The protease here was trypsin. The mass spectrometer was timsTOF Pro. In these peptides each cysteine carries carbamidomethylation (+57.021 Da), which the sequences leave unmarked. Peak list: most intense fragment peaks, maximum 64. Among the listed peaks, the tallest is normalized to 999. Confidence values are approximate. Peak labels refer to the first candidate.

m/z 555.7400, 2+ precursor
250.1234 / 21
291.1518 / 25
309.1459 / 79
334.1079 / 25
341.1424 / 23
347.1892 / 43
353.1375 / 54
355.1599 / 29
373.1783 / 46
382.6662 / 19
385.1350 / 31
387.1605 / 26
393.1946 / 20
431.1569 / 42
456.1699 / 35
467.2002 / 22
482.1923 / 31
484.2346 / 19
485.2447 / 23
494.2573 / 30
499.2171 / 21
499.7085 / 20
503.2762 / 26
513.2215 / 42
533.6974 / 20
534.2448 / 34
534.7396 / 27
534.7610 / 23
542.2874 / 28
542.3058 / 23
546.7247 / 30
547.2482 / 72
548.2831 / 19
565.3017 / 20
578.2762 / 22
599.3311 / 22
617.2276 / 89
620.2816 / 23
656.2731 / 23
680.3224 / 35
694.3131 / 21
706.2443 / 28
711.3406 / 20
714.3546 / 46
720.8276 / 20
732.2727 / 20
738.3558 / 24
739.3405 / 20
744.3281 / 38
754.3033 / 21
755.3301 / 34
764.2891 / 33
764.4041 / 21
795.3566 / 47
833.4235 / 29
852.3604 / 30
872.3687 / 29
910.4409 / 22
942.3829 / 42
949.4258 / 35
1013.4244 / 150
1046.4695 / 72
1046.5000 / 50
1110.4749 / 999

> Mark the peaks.
347.1892 is y3, 431.1569 is b4, 494.2573 is y4, 565.3017 is y5, 617.2276 is b6, 680.3224 is y6, 764.2891 is b7, 795.3566 is y7, 942.3829 is y8, 949.4258 is y9-CH4SO, 1013.4244 is y9, 1110.4749 is parent

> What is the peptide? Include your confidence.
PAM[Oxidation]DDAFAEK [0.99]